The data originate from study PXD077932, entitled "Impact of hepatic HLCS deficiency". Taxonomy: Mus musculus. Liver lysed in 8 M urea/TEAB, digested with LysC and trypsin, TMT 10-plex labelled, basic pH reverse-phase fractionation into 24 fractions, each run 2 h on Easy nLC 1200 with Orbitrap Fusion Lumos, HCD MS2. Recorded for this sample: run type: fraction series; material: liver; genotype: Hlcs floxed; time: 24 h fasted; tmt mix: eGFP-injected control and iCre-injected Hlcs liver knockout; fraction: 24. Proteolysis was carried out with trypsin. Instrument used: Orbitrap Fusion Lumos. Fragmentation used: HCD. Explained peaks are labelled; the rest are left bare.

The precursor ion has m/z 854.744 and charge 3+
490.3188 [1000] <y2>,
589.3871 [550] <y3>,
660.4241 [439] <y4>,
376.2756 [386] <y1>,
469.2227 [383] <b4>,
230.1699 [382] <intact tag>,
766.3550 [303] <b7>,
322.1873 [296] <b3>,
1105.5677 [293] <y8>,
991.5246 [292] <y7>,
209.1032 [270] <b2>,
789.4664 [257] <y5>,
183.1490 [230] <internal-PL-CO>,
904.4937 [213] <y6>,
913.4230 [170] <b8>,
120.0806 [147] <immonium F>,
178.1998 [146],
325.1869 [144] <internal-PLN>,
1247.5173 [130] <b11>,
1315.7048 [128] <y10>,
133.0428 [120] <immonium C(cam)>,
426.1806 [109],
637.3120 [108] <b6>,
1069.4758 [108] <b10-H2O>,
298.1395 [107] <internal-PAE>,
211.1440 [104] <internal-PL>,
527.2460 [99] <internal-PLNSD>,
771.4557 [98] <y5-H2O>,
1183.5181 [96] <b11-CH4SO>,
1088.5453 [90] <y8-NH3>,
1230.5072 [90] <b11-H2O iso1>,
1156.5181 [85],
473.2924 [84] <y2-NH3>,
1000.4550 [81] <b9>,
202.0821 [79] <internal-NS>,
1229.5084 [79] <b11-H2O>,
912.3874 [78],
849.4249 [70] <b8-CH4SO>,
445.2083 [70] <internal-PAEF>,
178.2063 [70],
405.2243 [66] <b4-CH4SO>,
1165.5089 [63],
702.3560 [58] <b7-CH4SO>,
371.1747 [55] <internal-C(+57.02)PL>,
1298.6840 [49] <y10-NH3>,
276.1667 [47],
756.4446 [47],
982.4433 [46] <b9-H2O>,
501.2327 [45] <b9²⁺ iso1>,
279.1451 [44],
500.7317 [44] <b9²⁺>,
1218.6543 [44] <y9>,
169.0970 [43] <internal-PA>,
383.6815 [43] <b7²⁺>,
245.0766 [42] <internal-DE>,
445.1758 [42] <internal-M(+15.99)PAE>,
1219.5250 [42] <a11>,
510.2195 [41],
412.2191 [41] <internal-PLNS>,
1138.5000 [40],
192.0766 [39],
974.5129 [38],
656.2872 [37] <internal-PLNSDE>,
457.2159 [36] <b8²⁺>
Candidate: AHIM(+15.99)PAEFSSC(+57.02)PLNSDEAVNK(+229.16) - 99%
PTMs: oxidation on M4, carbamidomethylation on C11 and a TMT 6/10/11-plex tag on K21; Monoisotopic mass: 2561.2093 Da; Precursor neutral mass: 2561.210 Da; Order not fixed by the main ion series: A1-H2, P5-A6, S10-C11